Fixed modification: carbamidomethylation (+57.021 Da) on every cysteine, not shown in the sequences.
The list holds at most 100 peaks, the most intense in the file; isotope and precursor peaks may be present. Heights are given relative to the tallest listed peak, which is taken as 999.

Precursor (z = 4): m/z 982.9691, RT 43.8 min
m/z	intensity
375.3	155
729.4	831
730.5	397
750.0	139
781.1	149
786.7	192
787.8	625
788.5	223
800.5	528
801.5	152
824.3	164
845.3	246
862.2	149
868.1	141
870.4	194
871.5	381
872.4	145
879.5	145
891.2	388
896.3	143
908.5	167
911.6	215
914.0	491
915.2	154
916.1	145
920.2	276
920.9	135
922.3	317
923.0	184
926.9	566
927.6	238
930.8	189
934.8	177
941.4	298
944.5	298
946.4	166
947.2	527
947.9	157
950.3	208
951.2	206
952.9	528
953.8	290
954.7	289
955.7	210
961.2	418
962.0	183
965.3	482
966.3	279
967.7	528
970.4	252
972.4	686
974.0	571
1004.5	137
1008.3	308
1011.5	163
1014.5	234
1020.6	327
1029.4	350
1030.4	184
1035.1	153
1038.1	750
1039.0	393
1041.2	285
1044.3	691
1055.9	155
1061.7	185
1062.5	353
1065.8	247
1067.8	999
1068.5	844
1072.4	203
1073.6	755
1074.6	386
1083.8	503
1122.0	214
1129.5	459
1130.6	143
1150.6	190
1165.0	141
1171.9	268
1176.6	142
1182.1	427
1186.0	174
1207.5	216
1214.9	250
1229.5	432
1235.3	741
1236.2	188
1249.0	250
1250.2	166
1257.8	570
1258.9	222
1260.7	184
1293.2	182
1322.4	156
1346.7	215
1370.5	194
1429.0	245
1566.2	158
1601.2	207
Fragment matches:
1067.8 → b(32)(3+)
729.4 → y(7)
1073.6 → y(11)
1235.3 → y(37)(3+) or b(24)(2+)
972.4 → y(10)
1257.8 → y(25)(2+)
800.5 → y(8)
952.9 → b(28)(3+)
730.5 → y(7)+i
1074.6 → y(11)+i
871.5 → y(9)
944.5 → b(19)(2+)
1171.9 → y(23)(2+)
1429.0 → b(28)(2+)
1207.5 → y(24)(2+)
1346.7 → y(14)
1122.0 → y(22)(2+) or b(22)(2+)
1601.2 → b(32)(2+)
1150.6 → b(12)
824.3 → b(24)(3+)
375.3 → y(3)
801.5 → y(8)+i
872.4 → y(9)+i
Putative peptide: IICGTHGAGIVAHQTAVNSSDNPMLSSVTTAAPAADLSR, carrying a calcium ion in place of two protons (+37.947 Da) at an undetermined site - uncertain, 40% / another sequence or form - uncertain, 60%

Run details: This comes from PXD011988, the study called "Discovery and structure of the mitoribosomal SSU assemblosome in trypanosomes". This sample is of Trypanosoma brucei brucei TREU927 origin. The sample: strain: TREU927; material: affinity-purified mitoribosomal small subunit assembly intermediate. enzyme=trypsin. Spectra were acquired on LTQ Orbitrap Elite. Low-resolution MS/MS; allow 0.5 m/z on fragment masses.